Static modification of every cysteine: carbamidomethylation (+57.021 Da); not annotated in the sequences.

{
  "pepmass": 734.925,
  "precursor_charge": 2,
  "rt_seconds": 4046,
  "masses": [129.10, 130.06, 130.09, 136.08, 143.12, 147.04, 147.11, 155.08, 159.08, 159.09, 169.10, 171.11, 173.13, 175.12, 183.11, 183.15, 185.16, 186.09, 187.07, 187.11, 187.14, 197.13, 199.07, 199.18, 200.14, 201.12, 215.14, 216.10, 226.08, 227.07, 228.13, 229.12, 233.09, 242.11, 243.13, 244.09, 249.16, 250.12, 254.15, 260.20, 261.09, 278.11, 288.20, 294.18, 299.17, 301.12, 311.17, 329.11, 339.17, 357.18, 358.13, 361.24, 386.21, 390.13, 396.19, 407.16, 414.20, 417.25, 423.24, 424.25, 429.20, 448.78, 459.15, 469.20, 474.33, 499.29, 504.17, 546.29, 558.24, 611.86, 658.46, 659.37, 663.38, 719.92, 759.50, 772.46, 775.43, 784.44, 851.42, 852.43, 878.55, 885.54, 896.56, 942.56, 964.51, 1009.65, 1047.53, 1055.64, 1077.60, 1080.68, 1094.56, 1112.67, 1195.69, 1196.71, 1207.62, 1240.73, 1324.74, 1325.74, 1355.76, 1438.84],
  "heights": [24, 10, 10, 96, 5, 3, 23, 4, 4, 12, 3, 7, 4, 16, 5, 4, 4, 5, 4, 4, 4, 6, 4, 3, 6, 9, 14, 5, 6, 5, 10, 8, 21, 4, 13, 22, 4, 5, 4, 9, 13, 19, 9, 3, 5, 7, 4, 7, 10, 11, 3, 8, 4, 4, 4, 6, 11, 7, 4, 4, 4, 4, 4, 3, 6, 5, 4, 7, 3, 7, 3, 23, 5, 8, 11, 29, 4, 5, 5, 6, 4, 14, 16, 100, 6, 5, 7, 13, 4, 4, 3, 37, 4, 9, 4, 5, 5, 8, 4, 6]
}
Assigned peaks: 175.12 -> y1; 288.20 -> y2; 417.25 -> y3; 546.29 -> y4; 659.37 -> y5; 772.46 -> y6; 885.54 -> y7; 942.56 -> y8; 1055.64 -> y9; 1112.67 -> y10; 1240.73 -> y11; 1355.76 -> y12; 229.12 -> b2; 357.18 -> b3; 414.20 -> b4; 611.86 -> y11-18^2; 339.17 -> b3-18; 396.19 -> b4-18; 201.12 -> a2; 386.21 -> a4; 228.13 -> internal GIG; 299.17 -> internal QGI; 301.12 -> internal DQG
Match: LDQGIGLILEELR
ID confidence: firm, 99%
Runners-up: nothing close
Elemental formula: C65H113N17O21
Explained intensity: 37%
Precursor neutral mass: 1467.835 Da
Residues whose order the peaks leave open: none
Another precursor seems to contribute: YNENLELEDAIHTAILTLK, charge 3, m/z 734.06; its peaks: 147.11 -> y1; 260.20 -> y2; 278.11 -> b2; 361.24 -> y3; 407.16 -> b3; 474.33 -> y4; 759.50 -> y7; 896.56 -> y8; 1080.68 -> y10; 1324.74 -> y12

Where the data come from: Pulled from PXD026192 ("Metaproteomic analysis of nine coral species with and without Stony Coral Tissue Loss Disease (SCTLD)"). Recorded for this sample: organism: Meandrina meandrites; material: coral nubbin (tissue with skeleton). The proteins underwent trypsin digestion. For these measurements the instrument was Orbitrap Fusion Lumos.